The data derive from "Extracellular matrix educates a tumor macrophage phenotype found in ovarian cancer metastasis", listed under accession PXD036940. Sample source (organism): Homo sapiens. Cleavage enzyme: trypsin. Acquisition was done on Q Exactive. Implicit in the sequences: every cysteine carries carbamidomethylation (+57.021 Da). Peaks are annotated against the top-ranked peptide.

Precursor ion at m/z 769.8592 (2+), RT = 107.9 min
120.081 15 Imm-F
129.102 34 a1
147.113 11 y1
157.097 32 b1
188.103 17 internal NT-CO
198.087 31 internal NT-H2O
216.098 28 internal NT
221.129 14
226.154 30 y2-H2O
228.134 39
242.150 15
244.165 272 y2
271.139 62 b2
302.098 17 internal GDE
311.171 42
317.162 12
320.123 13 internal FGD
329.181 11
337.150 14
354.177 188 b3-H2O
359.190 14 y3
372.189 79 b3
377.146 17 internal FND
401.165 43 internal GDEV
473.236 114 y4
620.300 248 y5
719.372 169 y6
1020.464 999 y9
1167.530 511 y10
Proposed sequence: [+43.0058]-LNTFGDEVFNDPK (confidence 90%)
Modified residues: carbamylation on the N-terminus | Chemical formula: C68H99N17O24 | Theoretical neutral mass: 1537.7049 Da | Mass error: -0.7 ppm | Intensity explained: 95% | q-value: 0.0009 | Species: Homo sapiens | Neutral mass: 1537.704 Da | Residues the ladder does not order: G5-E7